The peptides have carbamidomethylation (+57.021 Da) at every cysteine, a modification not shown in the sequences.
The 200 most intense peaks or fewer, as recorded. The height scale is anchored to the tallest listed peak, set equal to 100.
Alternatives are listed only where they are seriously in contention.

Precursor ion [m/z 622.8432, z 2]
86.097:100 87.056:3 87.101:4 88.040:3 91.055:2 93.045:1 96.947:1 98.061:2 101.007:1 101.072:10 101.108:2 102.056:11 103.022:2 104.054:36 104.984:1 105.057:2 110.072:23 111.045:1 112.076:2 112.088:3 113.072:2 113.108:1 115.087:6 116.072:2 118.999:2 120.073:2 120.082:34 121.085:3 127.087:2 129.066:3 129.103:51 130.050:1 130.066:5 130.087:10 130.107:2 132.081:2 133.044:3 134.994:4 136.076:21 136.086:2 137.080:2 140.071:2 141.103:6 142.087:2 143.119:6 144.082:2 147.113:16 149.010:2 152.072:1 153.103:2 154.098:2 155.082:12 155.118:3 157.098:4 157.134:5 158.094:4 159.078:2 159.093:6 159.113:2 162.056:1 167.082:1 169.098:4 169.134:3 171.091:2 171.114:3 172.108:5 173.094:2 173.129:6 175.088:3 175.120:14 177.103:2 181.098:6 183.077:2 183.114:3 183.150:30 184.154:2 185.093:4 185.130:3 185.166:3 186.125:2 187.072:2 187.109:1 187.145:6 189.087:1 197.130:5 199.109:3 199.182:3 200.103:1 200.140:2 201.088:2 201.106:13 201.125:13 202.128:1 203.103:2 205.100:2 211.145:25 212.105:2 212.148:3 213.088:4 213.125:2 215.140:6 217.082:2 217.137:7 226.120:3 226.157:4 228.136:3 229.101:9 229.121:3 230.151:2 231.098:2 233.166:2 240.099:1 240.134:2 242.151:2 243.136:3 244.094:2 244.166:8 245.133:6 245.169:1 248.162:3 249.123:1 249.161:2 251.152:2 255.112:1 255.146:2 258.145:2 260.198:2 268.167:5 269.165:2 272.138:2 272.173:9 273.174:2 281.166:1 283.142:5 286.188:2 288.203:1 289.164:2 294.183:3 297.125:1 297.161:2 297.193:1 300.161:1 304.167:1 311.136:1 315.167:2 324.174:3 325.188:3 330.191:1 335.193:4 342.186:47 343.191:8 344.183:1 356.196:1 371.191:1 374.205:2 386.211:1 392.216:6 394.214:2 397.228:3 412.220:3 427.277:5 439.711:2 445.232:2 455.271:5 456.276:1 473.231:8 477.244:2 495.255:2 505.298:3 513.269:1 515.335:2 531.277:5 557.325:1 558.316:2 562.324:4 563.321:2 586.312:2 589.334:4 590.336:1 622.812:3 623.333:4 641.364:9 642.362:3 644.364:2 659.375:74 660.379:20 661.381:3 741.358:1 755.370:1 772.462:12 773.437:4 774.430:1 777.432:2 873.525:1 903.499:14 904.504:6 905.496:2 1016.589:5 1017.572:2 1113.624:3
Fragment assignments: 147.113 y1 +K | 248.162 y2 +T | 335.193 y3 +S | 392.216 y4 +G | 505.298 y5 +L | 562.324 y6 +G | 659.375 y7 +P | 330.191 y7(2+) | 772.462 y8 +I | 903.499 y9 +M | 1016.589 y10 +I | 1113.624 y11 +P | 557.325 y11(2+) | 229.101 b2 +MP | 342.186 b3 +I | 473.231 b4 +M | 586.312 b5 +I | 129.103 y1-18 | 130.087 y1-17 | 230.151 y2-18 | 374.205 y4-18 | 641.364 y7-18 | 324.174 b3-18 | 201.106 a2 | 445.232 a4 | 558.316 a5 | 127.087 internal PG-28 | 143.119 internal GL-28 | 155.082 internal PG | 171.114 internal GL | 183.150 internal PI-28 | 189.087 internal ST | 211.145 internal PI | 217.137 internal IM-28 | 228.136 internal GLG | 240.134 internal LGS-18 | 245.133 internal IM | 258.145 internal LGS | 268.167 internal IPG | 315.167 internal GLGS | 325.188 internal PGLG | 412.220 internal PGLGS | 455.271 internal PIMI | 513.269 internal PGLGST | 86.097 L/I immonium | 101.108 K immonium | 104.054 M immonium | 87.101 L/I immonium M+1 | 105.057 M immonium M+1 | 184.154 internal PI-28 M+1 | 212.148 internal PI M+1 | 343.191 b3 M+1 | 456.276 internal PIMI M+1 | 642.362 y7-18 M+1 | 660.379 y7 M+1 | 661.381 y7 M+2 | 904.504 y9 M+1
Best hit: MPIMIPGLGSTK - almost certain, 99%
Modified residues: none | Formula: C55H97N13O15S2 | Calculated monoisotopic mass: 1243.6669 Da | Mass error: +4.0 ppm | Matched intensity: 57% | Bond coverage: 11 of 11 | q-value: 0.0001 | Protein's organism: Kuenenia stuttgartiensis | Precursor neutral mass: 1243.672 Da

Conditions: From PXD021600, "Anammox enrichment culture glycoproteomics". Species in the dataset: Candidatus Kuenenia stuttgartensis and Candidatus Brocadia sapporoensis. Conditions of this sample: material: enrichment culture biomass. Digestion of the proteins employed trypsin. Fragmentation: HCD; instrument: Q Exactive.